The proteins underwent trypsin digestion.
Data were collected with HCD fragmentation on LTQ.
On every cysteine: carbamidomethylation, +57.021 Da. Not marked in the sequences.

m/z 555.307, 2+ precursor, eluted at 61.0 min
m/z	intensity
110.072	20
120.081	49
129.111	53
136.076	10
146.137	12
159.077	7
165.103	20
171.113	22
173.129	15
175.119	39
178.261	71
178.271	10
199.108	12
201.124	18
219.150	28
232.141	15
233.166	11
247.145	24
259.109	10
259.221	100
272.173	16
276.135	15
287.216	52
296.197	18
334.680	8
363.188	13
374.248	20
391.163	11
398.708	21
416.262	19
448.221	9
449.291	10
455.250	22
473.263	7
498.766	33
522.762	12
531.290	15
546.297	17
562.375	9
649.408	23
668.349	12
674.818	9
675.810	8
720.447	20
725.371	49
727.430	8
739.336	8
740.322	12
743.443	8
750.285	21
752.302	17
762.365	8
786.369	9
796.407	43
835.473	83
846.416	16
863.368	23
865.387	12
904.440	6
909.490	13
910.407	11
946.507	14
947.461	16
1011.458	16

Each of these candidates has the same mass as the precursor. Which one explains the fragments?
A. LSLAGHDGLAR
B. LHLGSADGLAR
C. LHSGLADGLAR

LSLAGHDGLAR, choice A. Looking at matched b and y ions, we get 13 for A, 4 for B and 4 for C.

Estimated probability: 99%
Annotation:
725.371	y(7)
796.407	y(8)
175.119	y(1)
498.766	y(10)++
455.250	y(9)++
398.708	y(8)++
110.072	immonium H
416.262	y(4)
201.124	b(2)
296.197	b(3)-H2O
531.290	y(5)
173.129	a(2)
363.188	y(7)++
909.490	y(9)
668.349	y(6)
334.680	y(6)++